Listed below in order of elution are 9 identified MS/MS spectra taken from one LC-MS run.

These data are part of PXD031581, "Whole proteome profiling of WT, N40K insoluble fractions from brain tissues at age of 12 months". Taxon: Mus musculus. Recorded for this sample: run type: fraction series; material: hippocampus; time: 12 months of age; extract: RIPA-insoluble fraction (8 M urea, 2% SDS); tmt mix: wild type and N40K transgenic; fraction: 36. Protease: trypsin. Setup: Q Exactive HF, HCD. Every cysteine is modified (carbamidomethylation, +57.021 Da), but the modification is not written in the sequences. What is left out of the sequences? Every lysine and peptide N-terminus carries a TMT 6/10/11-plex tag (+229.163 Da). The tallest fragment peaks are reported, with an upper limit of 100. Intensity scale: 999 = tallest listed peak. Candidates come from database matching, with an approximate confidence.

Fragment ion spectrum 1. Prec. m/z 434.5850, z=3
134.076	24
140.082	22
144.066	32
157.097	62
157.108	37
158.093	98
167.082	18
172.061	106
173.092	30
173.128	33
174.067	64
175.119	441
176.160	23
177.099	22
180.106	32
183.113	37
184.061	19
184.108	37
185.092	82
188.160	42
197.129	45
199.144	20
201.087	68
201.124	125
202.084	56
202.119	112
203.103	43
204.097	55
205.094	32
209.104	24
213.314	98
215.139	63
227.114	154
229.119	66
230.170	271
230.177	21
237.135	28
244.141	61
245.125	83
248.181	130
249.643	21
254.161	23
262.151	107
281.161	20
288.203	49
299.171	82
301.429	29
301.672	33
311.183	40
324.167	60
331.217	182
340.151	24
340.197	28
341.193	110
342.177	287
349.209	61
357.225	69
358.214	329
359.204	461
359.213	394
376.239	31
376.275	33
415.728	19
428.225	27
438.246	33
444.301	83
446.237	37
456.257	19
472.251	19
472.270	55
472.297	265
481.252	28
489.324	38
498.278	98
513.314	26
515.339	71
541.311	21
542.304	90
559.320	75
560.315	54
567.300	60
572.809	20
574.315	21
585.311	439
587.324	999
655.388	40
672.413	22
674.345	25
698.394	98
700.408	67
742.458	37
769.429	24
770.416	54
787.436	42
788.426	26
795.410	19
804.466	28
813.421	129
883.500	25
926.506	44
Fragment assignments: 175.119 y1 +R | 262.151 y2 +S | 359.204 y3 +P | 180.106 y3++ | 301.672 y5++ +SR | 358.214 y6++ +L | 415.728 y7++ +D | 359.213 b1 +E | 472.297 b2 +I | 587.324 b3 +D | 700.408 b4 +L | 787.436 b5 +S | 472.270 b6++ +R | 157.108 y1-H2O | 158.093 y1-NH3 | 244.141 y2-H2O | 245.125 y2-NH3 | 341.193 y3-H2O | 342.177 y3-NH3 | 498.278 y4-NH3 | 249.643 y4-NH3++ | 585.311 y5-NH3 | 698.394 y6-NH3 | 349.209 y6-H2O++ | 813.421 y7-NH3 | 769.429 b5-H2O | 331.217 a1 | 444.301 a2 | 672.413 a4 | 157.097 internal PS-CO | 167.082 internal PS-H2O | 173.128 internal LS-CO | 183.113 internal LS-H2O | 185.092 internal PS | 201.124 internal LS | 229.119 internal ID | 254.161 internal RP | 357.225 internal LSR | 428.225 internal SRPS | 472.251 internal DLSR | 230.170 whole tag
Rank 1: EIDLSRPSR (high, 99%)
Modified residues: only the fixed ones | Chemical formula: C52[13C]4H97N16[15N]O18 | Bonds covered: 8 of 8 | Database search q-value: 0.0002 | Observed mass: 1300.733 Da

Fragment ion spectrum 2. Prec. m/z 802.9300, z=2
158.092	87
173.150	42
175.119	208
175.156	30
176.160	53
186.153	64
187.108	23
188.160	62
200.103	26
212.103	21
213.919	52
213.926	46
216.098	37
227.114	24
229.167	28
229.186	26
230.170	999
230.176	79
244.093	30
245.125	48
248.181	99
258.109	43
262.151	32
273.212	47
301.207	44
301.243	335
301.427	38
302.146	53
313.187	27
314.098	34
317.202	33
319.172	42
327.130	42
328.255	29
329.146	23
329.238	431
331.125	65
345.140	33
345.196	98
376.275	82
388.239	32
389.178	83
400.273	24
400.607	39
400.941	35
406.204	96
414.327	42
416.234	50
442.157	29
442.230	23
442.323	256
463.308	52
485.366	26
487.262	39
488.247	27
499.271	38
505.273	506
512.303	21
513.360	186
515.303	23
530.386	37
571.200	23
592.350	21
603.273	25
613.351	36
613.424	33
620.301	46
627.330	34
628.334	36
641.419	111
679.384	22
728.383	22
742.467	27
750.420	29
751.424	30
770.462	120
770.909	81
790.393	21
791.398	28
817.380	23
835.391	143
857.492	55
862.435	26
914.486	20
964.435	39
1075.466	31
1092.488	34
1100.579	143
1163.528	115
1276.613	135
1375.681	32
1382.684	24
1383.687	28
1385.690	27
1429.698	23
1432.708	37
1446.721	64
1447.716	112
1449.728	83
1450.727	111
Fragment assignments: 175.119 y1 +R | 262.151 y2 +S | 319.172 y3 +G | 406.204 y4 +S | 505.273 y5 +V | 620.301 y6 +D | 835.391 y8 +SQ | 964.435 y9 +E | 1092.488 y10 +Q | 1163.528 y11 +A | 1276.613 y12 +L | 329.238 b1 +V | 442.323 b2 +L | 513.360 b3 +A | 641.419 b4 +Q | 770.462 b5 +E | 857.492 b6 +S | 1100.579 b8 +QD | 158.092 y1-NH3 | 245.125 y2-NH3 | 302.146 y3-NH3 | 389.178 y4-NH3 | 487.262 y5-H2O | 488.247 y5-NH3 | 603.273 y6-NH3 | 817.380 y8-H2O | 1075.466 y10-NH3 | 301.243 a1 | 414.327 a2 | 485.366 a3 | 613.424 a4 | 742.467 a5 | 187.108 internal VS | 200.103 internal AQ | 216.098 internal SQ | 244.093 internal QD | 258.109 internal QE | 313.187 internal LAQ | 327.130 internal QES-H2O | 329.146 internal AQE | 331.125 internal SQD | 345.140 internal QES | 442.230 internal LAQE | 230.170 whole tag
Rank 1: VLAQESQDVSGSR (high, 99%)
Modified residues: only the fixed ones | Chemical formula: C63[13C]4H114N19[15N]O25 | Bonds covered: 12 of 12 | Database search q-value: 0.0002 | Observed mass: 1603.845 Da

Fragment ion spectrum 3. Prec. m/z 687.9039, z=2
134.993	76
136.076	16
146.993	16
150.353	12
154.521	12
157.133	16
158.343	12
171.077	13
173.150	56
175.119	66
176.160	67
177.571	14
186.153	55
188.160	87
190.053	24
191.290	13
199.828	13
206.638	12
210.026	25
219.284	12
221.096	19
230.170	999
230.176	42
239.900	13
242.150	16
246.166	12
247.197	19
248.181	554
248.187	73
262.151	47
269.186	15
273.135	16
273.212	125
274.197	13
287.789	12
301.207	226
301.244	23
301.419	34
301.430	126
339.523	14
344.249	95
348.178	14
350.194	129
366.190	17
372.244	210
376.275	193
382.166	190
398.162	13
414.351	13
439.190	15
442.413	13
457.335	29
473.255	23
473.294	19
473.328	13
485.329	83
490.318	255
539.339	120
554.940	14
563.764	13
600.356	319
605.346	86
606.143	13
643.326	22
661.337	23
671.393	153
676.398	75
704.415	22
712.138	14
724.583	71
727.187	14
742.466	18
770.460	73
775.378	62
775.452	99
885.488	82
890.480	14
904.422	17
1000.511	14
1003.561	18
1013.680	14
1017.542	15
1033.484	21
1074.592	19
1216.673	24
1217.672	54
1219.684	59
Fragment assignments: 376.275 y1 +K | 490.318 y2 +N | 605.346 y3 +D | 704.415 y4 +V | 775.452 y5 +A | 890.480 y6 +D | 1003.561 y7 +I | 1074.592 y8 +A | 301.207 b1 +A | 372.244 b2 +A | 485.329 b3 +I | 600.356 b4 +D | 671.393 b5 +A | 770.460 b6 +V | 885.488 b7 +D | 473.294 y2-NH3 | 273.212 a1 | 344.249 a2 | 457.335 a3 | 742.466 a6 | 230.170 whole tag
Rank 1: AAIDAVDNK (high, 99%)
Modified residues: only the fixed ones | Chemical formula: C54[13C]8H105N13[15N]2O19 | Bonds covered: 8 of 8 | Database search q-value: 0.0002 | Observed mass: 1373.793 Da

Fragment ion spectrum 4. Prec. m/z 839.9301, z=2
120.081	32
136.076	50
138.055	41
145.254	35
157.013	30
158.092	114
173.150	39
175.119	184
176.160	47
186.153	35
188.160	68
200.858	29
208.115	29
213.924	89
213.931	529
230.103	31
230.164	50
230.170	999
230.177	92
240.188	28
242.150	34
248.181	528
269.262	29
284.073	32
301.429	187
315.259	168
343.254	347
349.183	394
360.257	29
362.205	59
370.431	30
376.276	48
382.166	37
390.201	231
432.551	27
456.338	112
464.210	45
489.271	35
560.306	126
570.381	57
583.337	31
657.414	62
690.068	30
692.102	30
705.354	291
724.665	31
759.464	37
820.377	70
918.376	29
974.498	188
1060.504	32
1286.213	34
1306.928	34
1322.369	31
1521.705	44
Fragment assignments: 175.119 y1 +R | 349.183 y3 +SS | 464.210 y4 +D | 705.354 y6 +LQ | 820.377 y7 +D | 343.254 b1 +L | 456.338 b2 +I | 570.381 b3 +N | 657.414 b4 +S | 974.498 b7 +SDD | 158.092 y1-NH3 | 918.376 y8-NH3 | 315.259 a1 | 230.170 whole tag
Rank 1: LINSSDDLQDSSR (high, 99%)
Modified residues: only the fixed ones | Chemical formula: C65[13C]4H116N19[15N]O28 | Bonds covered: 9 of 12 | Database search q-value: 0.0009 | Observed mass: 1677.846 Da

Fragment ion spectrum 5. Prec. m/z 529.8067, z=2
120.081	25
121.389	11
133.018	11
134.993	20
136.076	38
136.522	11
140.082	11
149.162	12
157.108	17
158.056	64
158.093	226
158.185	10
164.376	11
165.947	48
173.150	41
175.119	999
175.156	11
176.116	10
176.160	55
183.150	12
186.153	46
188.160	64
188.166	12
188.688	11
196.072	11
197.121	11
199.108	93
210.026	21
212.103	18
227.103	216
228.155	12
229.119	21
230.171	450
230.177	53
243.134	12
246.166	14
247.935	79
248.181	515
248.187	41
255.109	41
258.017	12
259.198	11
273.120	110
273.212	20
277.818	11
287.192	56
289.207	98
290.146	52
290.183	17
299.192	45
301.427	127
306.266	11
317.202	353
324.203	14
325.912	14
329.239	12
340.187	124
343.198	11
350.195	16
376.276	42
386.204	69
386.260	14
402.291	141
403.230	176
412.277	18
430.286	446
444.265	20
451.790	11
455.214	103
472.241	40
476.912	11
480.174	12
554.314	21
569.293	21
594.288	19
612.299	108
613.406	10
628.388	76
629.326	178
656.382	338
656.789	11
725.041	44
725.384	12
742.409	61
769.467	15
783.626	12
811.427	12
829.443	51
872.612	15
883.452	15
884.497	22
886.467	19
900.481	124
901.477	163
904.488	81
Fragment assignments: 175.119 y1 +R | 290.146 y2 +D | 403.230 y3 +L | 629.326 y5 +PE | 742.409 y6 +L | 317.202 b1 +S | 430.286 b2 +L | 656.382 b4 +PE | 769.467 b5 +L | 884.497 b6 +D | 157.108 y1-H2O | 158.093 y1-NH3 | 273.120 y2-NH3 | 386.204 y3-NH3 | 612.299 y5-NH3 | 725.384 y6-NH3 | 412.277 b2-H2O | 289.207 a1 | 402.291 a2 | 628.388 a4 | 199.108 internal PE-CO | 227.103 internal PE | 229.119 internal LD | 243.134 internal EL | 340.187 internal LPE | 455.214 internal PELD | 230.171 whole tag
Rank 1: SLPELDR (fairly high, 85%); alternatively another sequence or form (very low, 15%)
Modified residues: only the fixed ones | Chemical formula: C43[13C]4H80N11[15N]O15 | Bonds covered: 5 of 6 | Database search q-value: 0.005 | Observed mass: 1057.599 Da

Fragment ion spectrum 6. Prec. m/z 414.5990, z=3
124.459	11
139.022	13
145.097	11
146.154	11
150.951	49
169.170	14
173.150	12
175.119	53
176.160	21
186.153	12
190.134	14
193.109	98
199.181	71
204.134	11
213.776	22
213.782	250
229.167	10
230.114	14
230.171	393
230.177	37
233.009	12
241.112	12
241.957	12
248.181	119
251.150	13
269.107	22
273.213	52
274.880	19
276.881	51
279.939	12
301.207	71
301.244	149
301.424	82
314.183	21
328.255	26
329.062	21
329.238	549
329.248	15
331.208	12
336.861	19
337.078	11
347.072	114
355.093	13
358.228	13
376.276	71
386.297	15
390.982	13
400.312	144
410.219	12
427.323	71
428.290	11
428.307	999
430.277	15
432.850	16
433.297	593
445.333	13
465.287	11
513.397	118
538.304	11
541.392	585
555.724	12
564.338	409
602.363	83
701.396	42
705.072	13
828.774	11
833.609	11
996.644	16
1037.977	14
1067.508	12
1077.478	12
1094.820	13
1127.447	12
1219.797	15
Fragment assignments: 376.276 y1 +K | 433.297 y2 +G | 564.338 y3 +M | 701.396 y4 +H | 329.238 b1 +V | 428.307 b2 +V | 541.392 b3 +L | 301.244 a1 | 400.312 a2 | 513.397 a3 | 241.112 internal HM-CO | 251.150 internal LH | 269.107 internal HM | 230.171 whole tag
Rank 1: VVLHMGK (high, 99%)
Modified residues: only the fixed ones | Chemical formula: C51[13C]8H102N12[15N]2O12S | Bonds covered: 6 of 6 | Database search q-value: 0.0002 | Observed mass: 1240.775 Da

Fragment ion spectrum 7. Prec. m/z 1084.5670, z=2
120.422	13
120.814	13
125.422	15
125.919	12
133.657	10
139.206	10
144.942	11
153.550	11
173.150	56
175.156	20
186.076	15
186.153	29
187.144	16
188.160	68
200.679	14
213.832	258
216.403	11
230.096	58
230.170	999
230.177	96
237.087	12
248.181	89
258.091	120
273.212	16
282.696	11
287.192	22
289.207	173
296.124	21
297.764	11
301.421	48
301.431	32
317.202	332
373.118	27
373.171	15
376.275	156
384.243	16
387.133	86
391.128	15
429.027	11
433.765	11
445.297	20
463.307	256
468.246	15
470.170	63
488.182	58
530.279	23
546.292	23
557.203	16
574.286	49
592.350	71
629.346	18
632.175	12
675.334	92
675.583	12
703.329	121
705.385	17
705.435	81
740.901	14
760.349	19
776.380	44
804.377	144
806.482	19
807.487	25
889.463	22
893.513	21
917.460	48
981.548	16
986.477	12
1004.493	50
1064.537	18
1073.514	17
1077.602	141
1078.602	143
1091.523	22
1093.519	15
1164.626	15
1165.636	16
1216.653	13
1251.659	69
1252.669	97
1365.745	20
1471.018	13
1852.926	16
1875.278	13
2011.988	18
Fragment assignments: 376.275 y1 +K | 463.307 y2 +S | 592.350 y3 +E | 705.435 y4 +L | 806.482 y5 +T | 893.513 y6 +S | 1077.602 y8 +PS | 1164.626 y9 +S | 1251.659 y10 +S | 317.202 b1 +S | 574.286 b3 +PC | 703.329 b4 +E | 804.377 b5 +T | 917.460 b6 +I | 1004.493 b7 +S | 1091.523 b8 +S | 445.297 y2-H2O | 986.477 b7-H2O | 1073.514 b8-H2O | 289.207 a1 | 546.292 a3 | 675.334 a4 | 776.380 a5 | 889.463 a6 | 373.118 internal CET-H2O | 373.171 internal PSST | 387.133 internal PCE | 391.128 internal CET | 488.182 internal PCET | 230.170 whole tag | 1078.602 y8 isotope | 1165.636 y9 isotope | 1252.669 y10 isotope
Rank 1: SPCETISSPSSTLESK (high, 99%)
Modified residues: only the fixed ones | Chemical formula: C85[13C]8H156N20[15N]2O34S | Bonds covered: 13 of 15 | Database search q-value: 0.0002 | Observed mass: 2167.119 Da

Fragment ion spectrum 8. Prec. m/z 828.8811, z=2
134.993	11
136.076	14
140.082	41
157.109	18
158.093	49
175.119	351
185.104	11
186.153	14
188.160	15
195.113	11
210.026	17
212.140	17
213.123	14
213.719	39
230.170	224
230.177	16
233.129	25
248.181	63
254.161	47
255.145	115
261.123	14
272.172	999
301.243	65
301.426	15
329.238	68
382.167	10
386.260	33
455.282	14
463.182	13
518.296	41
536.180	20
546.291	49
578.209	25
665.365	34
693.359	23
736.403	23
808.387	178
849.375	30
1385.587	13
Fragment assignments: 175.119 y1 +R | 272.172 y2 +P | 849.375 y7 | 329.238 b1 +V | 386.260 b2 +G | 546.291 b3 +C | 693.359 b4 +F | 808.387 b5 +D | 1385.587 b10 | 157.109 y1-H2O | 158.093 y1-NH3 | 254.161 y2-H2O | 255.145 y2-NH3 | 301.243 a1 | 518.296 a3 | 665.365 a4 | 233.129 internal PY-CO | 261.123 internal PY | 463.182 internal DPYS | 578.209 internal PYSDD | 136.076 Imm-Y | 230.170 whole tag
Rank 1: VGCFDPYSDDPR (high, 99%)
Modified residues: only the fixed ones | Chemical formula: C69[13C]4H106N17[15N]O24S | Bonds covered: 7 of 11 | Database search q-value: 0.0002 | Observed mass: 1655.748 Da

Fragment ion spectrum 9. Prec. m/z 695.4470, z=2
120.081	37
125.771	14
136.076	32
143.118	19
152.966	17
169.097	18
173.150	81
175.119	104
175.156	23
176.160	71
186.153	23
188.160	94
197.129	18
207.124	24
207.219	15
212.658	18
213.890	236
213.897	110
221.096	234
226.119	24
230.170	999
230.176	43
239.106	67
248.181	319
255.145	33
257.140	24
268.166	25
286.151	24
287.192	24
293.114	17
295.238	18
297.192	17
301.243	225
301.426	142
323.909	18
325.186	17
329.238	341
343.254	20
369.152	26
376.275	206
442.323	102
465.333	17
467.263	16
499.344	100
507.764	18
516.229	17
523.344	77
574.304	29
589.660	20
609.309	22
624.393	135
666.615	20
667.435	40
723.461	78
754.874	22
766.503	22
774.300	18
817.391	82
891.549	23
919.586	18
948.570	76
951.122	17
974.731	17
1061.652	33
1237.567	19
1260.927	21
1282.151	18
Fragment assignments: 376.275 y1 +K | 523.344 y2 +F | 624.393 y3 +T | 723.461 y4 +V | 891.549 y6 +PA | 948.570 y7 +G | 1061.652 y8 +L | 329.238 b1 +V | 442.323 b2 +L | 499.344 b3 +G | 667.435 b5 +PA | 766.503 b6 +V | 301.243 a1 | 226.119 internal GPA | 268.166 internal LGP | 325.186 internal GPAV | 120.081 Imm-F | 230.170 whole tag
Rank 1: VLGPAVTFK (high, 99%)
Modified residues: only the fixed ones | Chemical formula: C61[13C]8H114N12[15N]2O15 | Bonds covered: 7 of 8 | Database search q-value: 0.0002 | Observed mass: 1388.879 Da